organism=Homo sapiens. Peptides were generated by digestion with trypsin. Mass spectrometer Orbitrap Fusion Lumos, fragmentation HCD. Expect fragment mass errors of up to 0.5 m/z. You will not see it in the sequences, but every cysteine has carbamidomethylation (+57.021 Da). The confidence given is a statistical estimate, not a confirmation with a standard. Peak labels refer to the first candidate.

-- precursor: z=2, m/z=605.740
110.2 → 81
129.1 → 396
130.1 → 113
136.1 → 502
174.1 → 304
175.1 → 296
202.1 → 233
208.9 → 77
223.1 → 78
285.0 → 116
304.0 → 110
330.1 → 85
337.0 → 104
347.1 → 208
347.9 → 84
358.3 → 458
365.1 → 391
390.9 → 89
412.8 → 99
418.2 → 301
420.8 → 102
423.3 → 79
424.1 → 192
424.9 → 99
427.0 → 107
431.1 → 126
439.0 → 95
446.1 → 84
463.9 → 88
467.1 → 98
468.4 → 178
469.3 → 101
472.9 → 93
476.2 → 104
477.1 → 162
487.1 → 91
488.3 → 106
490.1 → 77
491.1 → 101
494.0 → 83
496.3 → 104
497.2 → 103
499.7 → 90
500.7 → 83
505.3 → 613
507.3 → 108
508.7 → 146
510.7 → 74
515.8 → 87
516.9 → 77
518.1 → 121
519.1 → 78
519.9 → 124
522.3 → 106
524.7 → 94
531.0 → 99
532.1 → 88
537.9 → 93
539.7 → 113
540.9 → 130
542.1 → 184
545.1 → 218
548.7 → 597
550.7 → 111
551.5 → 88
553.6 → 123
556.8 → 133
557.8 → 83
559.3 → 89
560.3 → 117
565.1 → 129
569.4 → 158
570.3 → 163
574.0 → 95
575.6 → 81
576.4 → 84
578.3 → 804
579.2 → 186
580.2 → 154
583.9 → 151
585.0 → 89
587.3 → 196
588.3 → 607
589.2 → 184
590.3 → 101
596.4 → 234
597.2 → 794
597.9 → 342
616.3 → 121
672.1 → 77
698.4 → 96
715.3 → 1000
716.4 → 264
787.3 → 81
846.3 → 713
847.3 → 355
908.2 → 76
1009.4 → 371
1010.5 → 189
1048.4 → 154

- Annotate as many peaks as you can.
  175.1 y1 +R
418.2 y3 +NE
578.3 y4 +C
715.3 y5 +H
358.3 y5++
846.3 y6 +M
1009.4 y7 +Y
505.3 y7++
548.7 y8++ +S
202.1 b2 +NS
365.1 b3 +Y
347.1 b3-H2O
174.1 a2
597.2 parent-H2O++
136.1 imm. Y
579.2 y4 iso1
716.4 y5 iso1
847.3 y6 iso1
1010.5 y7 iso1

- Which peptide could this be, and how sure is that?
  NSYMHCNER
Match probability: 99%
Other contenders: none in contention